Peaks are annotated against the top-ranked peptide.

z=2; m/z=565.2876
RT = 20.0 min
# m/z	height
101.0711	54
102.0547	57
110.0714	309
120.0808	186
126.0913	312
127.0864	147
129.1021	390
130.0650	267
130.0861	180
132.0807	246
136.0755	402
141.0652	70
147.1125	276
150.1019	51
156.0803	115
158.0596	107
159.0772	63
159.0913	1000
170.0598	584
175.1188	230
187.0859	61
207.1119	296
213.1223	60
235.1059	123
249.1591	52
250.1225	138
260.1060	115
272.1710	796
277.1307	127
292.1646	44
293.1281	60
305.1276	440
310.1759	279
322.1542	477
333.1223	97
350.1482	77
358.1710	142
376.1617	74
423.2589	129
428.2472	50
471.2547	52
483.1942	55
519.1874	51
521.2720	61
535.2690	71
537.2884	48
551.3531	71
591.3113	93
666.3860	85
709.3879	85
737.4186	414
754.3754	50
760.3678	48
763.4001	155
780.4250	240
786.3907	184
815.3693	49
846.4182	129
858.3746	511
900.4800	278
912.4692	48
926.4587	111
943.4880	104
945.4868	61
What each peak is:
* 147.1125 = y1
* 310.1759 = y2
* 423.2589 = y3
* 709.3879 = y5
* 780.4250 = y6
* 943.4880 = y7
* 350.1482 = b2
* 129.1021 = y1-18
* 130.0861 = y1-17
* 292.1646 = y2-18
* 763.4001 = y6-17
* 926.4587 = y7-17
* 322.1542 = a2
* 358.1710 = internal-ADK[Carbamyl]
* 471.2547 = internal-ADK[Carbamyl]L
* 136.0755 = Imm-Y
* 159.0913 = Imm-W
Suggested sequence: WYADK[Carbamyl]LYK [fairly confident]
Mods: carbamylation on K5; Precursor mass error: +0.2 ppm; Matched intensity: 35%; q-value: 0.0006; Species: Streptomyces coelicolor; Neutral mass: 1128.561 Da; Residues the ladder does not order: D4-K5

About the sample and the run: Organism: Streptomyces coelicolor. Sample details: strain: M145; material: mycelium cells; medium: TSB with 50 mM glucose; time: log phase, 2 days. Cleaved with trypsin. The fragmentation method was HCD, and the measurements were made on Q Exactive HF-X.